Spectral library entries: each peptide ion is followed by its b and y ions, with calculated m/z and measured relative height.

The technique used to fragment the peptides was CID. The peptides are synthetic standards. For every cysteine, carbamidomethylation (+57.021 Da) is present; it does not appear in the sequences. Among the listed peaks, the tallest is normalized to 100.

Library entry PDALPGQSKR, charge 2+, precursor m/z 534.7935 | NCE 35
(175.119,2) (y1)
(213.087,8) (b2)
(284.124,29) (b3)
(336.693,9) (y6++)
(390.246,2) (y3)
(393.235,2) (y7++)
(397.208,21) (b4)
(428.754,28) (y8++)
(486.267,4) (y9++)
(494.261,2) (b5)
(518.305,3) (y4)
(575.326,3) (y5)
(672.379,100) (y6)
(679.341,2) (b7)
(785.463,5) (y7)
(856.500,6) (y8)
(894.468,3) (b9)
(971.527,2) (y9)

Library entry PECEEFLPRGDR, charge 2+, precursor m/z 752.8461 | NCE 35
(227.103,6) (b2)
(290.146,8) (y2)
(347.167,13) (y3)
(357.206,2) (y6++)
(387.133,14) (b3)
(430.741,7) (y7++)
(495.262,33) (y8++)
(503.268,3) (y4)
(516.176,19) (b4)
(559.783,11) (y9++)
(600.321,11) (y5)
(608.277,5) (b10++)
(639.798,95) (y10++)
(645.218,22) (b5)
(665.790,12) (b11++)
(704.320,18) (y11++)
(713.405,14) (y6)
(792.287,11) (b6)
(860.474,17) (y7)
(905.371,10) (b7)
(989.516,6) (y8)
(1002.424,1) (b8)
(1118.559,3) (y9)
(1158.525,9) (b9)
(1215.546,2) (b10)
(1278.590,1) (y10)
(1330.573,100) (b11)
(1407.632,1) (y11)

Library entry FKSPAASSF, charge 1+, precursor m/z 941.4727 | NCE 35
(276.171,3) (b2)
(340.150,2) (y3)
(363.203,4) (b3)
(411.187,2) (y4)
(460.255,1) (b4)
(482.225,1) (y5)
(531.293,3) (b5)
(579.277,100) (y6)
(602.330,25) (b6)
(666.309,53) (y7)
(689.362,29) (b7)
(776.394,40) (b8)
(794.404,12) (y8)

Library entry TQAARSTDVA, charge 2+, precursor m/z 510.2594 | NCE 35
(189.123,3) (y2)
(230.114,1) (b2)
(301.151,3) (b3)
(304.150,3) (y3)
(372.188,3) (b4)
(405.198,1) (y4)
(416.201,9) (b8++)
(459.736,1) (y9++)
(465.736,100) (b9++)
(492.230,16) (y5)
(528.289,5) (b5)
(615.321,3) (b6)
(648.331,6) (y6)
(716.369,11) (b7)
(719.368,10) (y7)
(790.405,6) (y8)
(831.396,23) (b8)
(930.464,2) (b9)

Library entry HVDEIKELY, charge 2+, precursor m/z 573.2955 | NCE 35
(182.081,8) (y1)
(237.135,40) (b2)
(295.165,14) (y2)
(352.162,8) (b3)
(361.695,3) (b6++)
(424.208,2) (y3)
(426.217,20) (b7++)
(481.204,20) (b4)
(482.759,100) (b8++)
(552.303,12) (y4)
(594.288,61) (b5)
(665.387,11) (y5)
(722.383,22) (b6)
(794.429,7) (y6)
(851.426,11) (b7)
(909.456,60) (y7)
(964.510,6) (b8)
(1008.525,12) (y8)

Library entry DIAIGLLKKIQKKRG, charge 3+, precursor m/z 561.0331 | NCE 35
(229.118,18) (b2)
(300.155,21) (b3)
(360.235,3) (y3)
(365.240,3) (y6++)
(413.239,3) (b4)
(429.288,4) (y7++)
(470.261,3) (b5)
(488.330,4) (y4)
(493.335,10) (y8++)
(533.355,6) (b10++)
(549.877,7) (y9++)
(583.345,2) (b6)
(597.384,3) (b11++)
(606.419,8) (y10++)
(616.389,5) (y5)
(634.930,86) (y11++)
(661.432,2) (b12++)
(691.472,39) (y12++)
(696.429,2) (b7)
(726.990,100) (y13++)
(729.473,6) (y6)
(857.568,4) (y7)
(952.619,2) (b9)

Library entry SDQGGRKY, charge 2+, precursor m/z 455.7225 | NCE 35
(182.081,8) (y1)
(203.066,11) (b2)
(310.176,3) (y2)
(331.125,5) (b3)
(354.693,100) (y6++)
(365.186,11) (b7++)
(388.146,2) (b4)
(412.206,14) (y7++)
(523.299,6) (y4)
(580.320,48) (y5)
(601.269,5) (b6)
(708.379,11) (y6)
(729.364,8) (b7)

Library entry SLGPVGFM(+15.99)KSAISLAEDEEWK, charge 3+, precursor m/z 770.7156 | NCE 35
(333.192,8) (y2)
(353.656,2) (y5++)
(453.696,2) (y7++)
(454.266,5) (b5)
(462.235,6) (y3)
(510.238,3) (y8++)
(511.287,6) (b6)
(546.281,13) (b11++)
(553.754,10) (y9++)
(591.277,10) (y4)
(602.823,25) (b12++)
(610.296,8) (y10++)
(646.339,22) (b13++)
(658.356,9) (b7)
(689.330,12) (y12++)
(702.881,39) (b14++)
(706.304,30) (y5)
(738.400,53) (b15++)
(753.378,25) (y13++)
(802.921,19) (b16++)
(805.391,5) (b8)
(826.895,3) (y14++)
(835.347,53) (y6)
(860.435,7) (b17++)
(900.430,6) (y15++)
(906.384,100) (y7)
(924.956,12) (b18++)
(928.940,7) (y16++)
(933.486,5) (b9)
(978.475,2) (y17++)
(989.477,29) (b19++)
(1019.468,22) (y8)
(1020.518,12) (b10)
(1027.001,7) (y18++)
(1055.512,20) (y19++)
(1082.517,33) (b20++)
(1091.555,18) (b11)
(1106.500,36) (y9)
(1204.639,9) (b12)
(1219.584,7) (y10)
(1291.672,3) (b13)

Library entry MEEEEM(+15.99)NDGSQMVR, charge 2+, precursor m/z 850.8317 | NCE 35
(261.090,8) (b2)
(274.187,17) (y2)
(390.133,22) (b3)
(405.228,26) (y3)
(519.176,24) (b4)
(527.226,4) (y9++)
(533.286,22) (y4)
(591.748,4) (y10++)
(620.318,22) (y5)
(648.218,34) (b5)
(656.269,6) (y11++)
(677.340,54) (y6)
(720.790,45) (y12++)
(785.311,7) (y13++)
(792.367,32) (y7)
(795.254,16) (b6)
(906.410,43) (y8)
(909.296,9) (b7)
(1024.323,23) (b8)
(1053.445,100) (y9)
(1081.345,6) (b9)
(1168.377,9) (b10)
(1182.488,65) (y10)
(1296.435,12) (b11)
(1311.530,31) (y11)
(1427.476,16) (b12)
(1440.573,13) (y12)
(1526.544,43) (b13)
(1569.616,2) (y13)

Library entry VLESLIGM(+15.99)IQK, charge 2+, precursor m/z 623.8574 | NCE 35
(213.160,8) (b2)
(275.171,5) (y2)
(342.202,7) (b3)
(388.255,12) (y3)
(429.234,5) (b4)
(517.781,13) (y9++)
(535.291,15) (y4)
(542.318,39) (b5)
(574.323,5) (y10++)
(592.312,100) (y5)
(655.403,38) (b6)
(705.396,70) (y6)
(712.424,7) (b7)
(818.480,8) (y7)
(859.459,10) (b8)
(905.512,22) (y8)
(972.543,15) (b9)
(1034.555,24) (y9)
(1100.602,25) (b10)

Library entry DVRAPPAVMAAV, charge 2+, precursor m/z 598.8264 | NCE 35
(391.201,2) (y4)
(442.241,2) (b4)
(469.250,7) (b9++)
(490.269,3) (y5)
(491.779,2) (y10++)
(504.768,48) (b10++)
(539.294,3) (b5)
(540.287,100) (b11++)
(707.383,1) (b7)
(755.412,2) (y8)
(806.452,6) (b8)
(937.492,3) (b9)
(1008.530,2) (b10)